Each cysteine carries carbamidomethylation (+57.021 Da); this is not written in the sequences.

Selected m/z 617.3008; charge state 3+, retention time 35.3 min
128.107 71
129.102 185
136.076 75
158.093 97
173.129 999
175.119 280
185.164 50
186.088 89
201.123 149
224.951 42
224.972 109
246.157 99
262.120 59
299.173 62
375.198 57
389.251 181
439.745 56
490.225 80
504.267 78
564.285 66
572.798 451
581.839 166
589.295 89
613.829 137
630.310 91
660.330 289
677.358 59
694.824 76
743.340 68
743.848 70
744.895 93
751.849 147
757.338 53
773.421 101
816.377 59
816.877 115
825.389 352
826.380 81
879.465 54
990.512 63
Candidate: TVFNEDHEAFRDTIR - firm
Modifications: none
Molecular formula: C80H120N24O27
Calculated mass: 1848.8755 Da
Mass error: +2.8 ppm
Bond coverage: 9 of 14
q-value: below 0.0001
Species: Streptomyces peucetius
Observed mass: 1848.881 Da
Residues the ladder does not order: T1-V2, A9-D12, T13-I14
Peaks accounted for:
y1-NH3: 158.093
a2: 173.129
y1: 175.119
b2: 201.123
int. FN: 262.120
y3: 389.251
y7++: 439.745
y8++: 504.267
y9-NH3++: 564.285
y9++: 572.798
y10++: 630.310
y11++: 694.824
y12-NH3++: 743.340
y12++: 751.849
y13-H2O++: 816.377
y13-NH3++: 816.877
y13++: 825.389

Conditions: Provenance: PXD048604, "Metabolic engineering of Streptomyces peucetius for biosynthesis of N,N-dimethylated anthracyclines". The analysed material came from Streptomyces peucetius subsp. caesius. Digestion: trypsin. Recorded with HCD fragmentation (instrument: Q Exactive HF).